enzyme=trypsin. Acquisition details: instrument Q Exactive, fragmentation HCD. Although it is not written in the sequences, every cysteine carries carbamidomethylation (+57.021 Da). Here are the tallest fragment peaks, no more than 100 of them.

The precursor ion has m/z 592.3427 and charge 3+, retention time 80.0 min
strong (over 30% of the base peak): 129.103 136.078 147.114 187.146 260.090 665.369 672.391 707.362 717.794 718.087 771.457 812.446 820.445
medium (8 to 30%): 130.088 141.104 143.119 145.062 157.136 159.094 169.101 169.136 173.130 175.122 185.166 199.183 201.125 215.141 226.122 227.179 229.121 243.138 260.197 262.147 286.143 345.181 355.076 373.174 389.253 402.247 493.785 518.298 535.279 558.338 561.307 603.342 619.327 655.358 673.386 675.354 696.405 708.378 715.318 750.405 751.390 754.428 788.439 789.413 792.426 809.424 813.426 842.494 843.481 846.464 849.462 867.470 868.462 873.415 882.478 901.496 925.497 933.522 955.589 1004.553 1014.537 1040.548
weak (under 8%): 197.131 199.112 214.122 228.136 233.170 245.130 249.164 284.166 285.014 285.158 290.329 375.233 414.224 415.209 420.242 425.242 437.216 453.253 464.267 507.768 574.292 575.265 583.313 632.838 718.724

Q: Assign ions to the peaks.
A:
175.122	y1
228.136	b3
345.181	b8-H2O^2+
402.247	y3
464.267	b5
493.785	b11-H2O^2+
558.338	y5
655.358	y6-NH3
672.391	y6
707.362	b8
754.428	y7-NH3
771.457	y7
792.426	b17-NH3^2+
820.445	b9
842.494	y8
933.522	b10
955.589	y9
1004.553	b11

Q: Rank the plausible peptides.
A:
* GGLHVGDAILAVNGVNLR, 99%